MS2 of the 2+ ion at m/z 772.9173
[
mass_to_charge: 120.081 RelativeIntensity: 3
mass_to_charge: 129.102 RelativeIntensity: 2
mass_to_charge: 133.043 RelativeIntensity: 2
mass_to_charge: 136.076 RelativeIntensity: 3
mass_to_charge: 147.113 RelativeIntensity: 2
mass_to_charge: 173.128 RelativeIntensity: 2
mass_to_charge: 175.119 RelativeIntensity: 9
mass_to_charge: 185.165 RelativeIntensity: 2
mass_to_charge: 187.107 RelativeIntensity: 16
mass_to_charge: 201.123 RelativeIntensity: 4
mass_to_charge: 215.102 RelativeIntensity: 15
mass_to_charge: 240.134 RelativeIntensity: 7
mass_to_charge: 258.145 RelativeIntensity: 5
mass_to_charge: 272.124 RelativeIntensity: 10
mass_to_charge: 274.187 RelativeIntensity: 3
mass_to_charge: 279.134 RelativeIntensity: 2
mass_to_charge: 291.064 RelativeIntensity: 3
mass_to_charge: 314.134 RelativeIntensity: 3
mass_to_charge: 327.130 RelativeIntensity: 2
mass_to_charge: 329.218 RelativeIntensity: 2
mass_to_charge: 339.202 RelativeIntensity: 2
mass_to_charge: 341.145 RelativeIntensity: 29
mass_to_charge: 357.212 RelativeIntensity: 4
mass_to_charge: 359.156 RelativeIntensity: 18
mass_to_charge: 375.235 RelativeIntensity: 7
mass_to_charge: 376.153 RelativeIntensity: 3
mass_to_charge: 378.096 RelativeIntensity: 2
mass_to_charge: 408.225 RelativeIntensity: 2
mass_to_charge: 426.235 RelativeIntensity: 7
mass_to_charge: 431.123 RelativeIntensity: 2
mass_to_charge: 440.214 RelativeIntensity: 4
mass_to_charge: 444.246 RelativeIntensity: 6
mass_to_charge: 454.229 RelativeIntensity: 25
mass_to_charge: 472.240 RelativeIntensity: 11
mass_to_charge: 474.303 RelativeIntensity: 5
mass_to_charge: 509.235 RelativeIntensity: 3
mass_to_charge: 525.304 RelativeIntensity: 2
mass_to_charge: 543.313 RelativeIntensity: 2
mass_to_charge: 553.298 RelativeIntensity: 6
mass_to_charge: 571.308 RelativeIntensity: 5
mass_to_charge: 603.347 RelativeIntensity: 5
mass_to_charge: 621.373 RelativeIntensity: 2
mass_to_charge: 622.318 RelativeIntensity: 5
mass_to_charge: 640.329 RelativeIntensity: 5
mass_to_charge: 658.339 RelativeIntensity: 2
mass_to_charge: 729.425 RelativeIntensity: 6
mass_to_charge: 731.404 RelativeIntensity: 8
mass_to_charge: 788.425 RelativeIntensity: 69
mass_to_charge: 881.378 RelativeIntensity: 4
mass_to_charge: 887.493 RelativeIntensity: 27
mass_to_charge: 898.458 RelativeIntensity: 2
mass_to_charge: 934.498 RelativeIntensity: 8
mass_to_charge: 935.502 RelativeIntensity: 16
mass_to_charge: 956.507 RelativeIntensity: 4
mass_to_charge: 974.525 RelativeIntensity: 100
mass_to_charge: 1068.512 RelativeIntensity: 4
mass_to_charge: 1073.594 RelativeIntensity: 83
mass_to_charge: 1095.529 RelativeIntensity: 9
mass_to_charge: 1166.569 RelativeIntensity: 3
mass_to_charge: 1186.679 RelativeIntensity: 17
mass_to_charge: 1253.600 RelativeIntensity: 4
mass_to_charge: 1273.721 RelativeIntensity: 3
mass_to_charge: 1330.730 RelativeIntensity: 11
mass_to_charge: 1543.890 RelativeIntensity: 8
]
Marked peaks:
m/z 175.119: y1
m/z 274.187: y2
m/z 375.235: y3
m/z 474.303: y4
m/z 603.347: y5
m/z 731.404: y6
m/z 788.425: y7
m/z 887.493: y8
m/z 444.246: y8^2
m/z 974.525: y9
m/z 1073.594: y10
m/z 1186.679: y11
m/z 1273.721: y12
m/z 1330.730: y13
m/z 215.102: b2
m/z 272.124: b3
m/z 359.156: b4
m/z 472.240: b5
m/z 571.308: b6
m/z 658.339: b7
m/z 956.507: y9-H2O
m/z 341.145: b4-H2O
m/z 454.229: b5-H2O
m/z 553.298: b6-H2O
m/z 640.329: b7-H2O
m/z 187.107: a2
m/z 543.313: a6
m/z 173.128: SI-CO internal
m/z 201.123: SI internal
m/z 240.134: GSI-H2O internal
m/z 258.145: GSI internal
m/z 357.212: VGSI internal
Assignment: DVGSIVSVGQEVTVR
ID confidence: 99%
Modified residues: none; Chemical formula: C65H113N19O24; Calculated monoisotopic mass: 1543.8206 Da; Error: -0.3 ppm; Cleavages seen: 13 of 14; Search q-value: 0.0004; Stretches of unproven order: D1-V2

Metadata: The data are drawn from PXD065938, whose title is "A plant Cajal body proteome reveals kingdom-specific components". The analysed material came from Nicotiana benthamiana. Sample conditions: material: leaf nuclear fractions and isolated Cajal bodies; extract: fluorescence-activated sorted nuclei and particles, crosslink reversed; method: label-free, Orbitrap Exploris 480, top20 HCD; pooled peak list. The digest was prepared with trypsin. Fragment peaks have been charge-reduced to 1+ wherever their charge could be determined.